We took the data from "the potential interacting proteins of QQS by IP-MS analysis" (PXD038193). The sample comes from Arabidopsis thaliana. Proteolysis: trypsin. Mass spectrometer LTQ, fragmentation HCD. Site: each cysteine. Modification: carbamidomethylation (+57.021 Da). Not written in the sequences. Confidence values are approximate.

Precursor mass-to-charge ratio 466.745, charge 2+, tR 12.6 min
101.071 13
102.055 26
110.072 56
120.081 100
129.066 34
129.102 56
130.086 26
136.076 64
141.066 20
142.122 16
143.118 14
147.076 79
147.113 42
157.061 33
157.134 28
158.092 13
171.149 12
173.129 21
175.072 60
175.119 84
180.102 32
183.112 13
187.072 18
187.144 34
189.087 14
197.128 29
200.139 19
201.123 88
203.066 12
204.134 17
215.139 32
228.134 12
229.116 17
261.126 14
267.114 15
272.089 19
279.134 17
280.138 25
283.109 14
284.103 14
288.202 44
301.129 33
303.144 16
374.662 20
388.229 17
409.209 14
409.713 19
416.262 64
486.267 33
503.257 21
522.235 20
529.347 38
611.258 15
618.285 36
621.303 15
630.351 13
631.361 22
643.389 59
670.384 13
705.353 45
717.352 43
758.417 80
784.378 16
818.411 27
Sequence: SSDNLQLR - 99%
Modifications: none | Molecular formula: C37H65N13O15 | Theoretical neutral mass: 931.4723 Da | Matched intensity: 30% | Cleavages seen: 6 of 7 | Precursor neutral mass: 931.475 Da | Order taken from the database: none
Peak assignments: 101.071 imm Q; 147.076 a2; 157.061 b2-H2O; 158.092 y1-NH3; 175.072 b2; 175.119 y1; 272.089 b3-H2O; 288.202 y2; 416.262 y3; 529.347 y4; 643.389 y5; 758.417 y6